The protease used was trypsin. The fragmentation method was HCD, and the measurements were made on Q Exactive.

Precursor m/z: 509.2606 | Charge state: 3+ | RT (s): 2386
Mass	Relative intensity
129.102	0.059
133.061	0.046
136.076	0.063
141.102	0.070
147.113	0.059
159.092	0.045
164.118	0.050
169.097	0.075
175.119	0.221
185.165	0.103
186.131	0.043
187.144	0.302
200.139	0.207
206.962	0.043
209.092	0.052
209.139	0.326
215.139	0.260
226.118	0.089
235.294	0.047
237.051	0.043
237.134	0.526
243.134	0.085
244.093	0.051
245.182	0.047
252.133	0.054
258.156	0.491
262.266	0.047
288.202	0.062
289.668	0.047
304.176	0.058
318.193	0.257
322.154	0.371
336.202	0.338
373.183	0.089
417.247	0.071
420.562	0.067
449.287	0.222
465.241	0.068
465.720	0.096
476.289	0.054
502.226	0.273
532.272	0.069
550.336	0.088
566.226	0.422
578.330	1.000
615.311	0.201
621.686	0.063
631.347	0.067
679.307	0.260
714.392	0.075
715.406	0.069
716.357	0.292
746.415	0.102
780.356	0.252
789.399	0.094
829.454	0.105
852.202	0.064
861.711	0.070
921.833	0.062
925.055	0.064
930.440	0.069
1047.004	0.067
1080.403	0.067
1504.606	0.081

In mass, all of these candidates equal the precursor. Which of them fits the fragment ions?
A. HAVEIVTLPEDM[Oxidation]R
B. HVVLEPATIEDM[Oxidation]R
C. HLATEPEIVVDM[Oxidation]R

B

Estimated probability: 0.99
Ion assignments:
| m/z | ion |
|---|---|
| 175.119 | y1 |
| 322.154 | y2 |
| 566.226 | y4 |
| 679.307 | y5 |
| 780.356 | y6 |
| 237.134 | b2 |
| 336.202 | b3 |
| 449.287 | b4 |
| 578.330 | b5 |
| 289.668 | b5++ |
| 746.415 | b7 |
| 258.156 | y2-CH4SO |
| 373.183 | y3-CH4SO |
| 502.226 | y4-CH4SO |
| 615.311 | y5-CH4SO |
| 716.357 | y6-CH4SO |
| 930.440 | y8-H2O |
| 465.720 | y8-H2O++ |
| 318.193 | b3-H2O |
| 829.454 | b8-H2O |
| 209.139 | a2 |
| 550.336 | a5 |
| 141.102 | internal PA-CO |
| 169.097 | internal PA |
| 187.144 | internal TI-CO |
| 215.139 | internal TI |
| 243.134 | internal LE |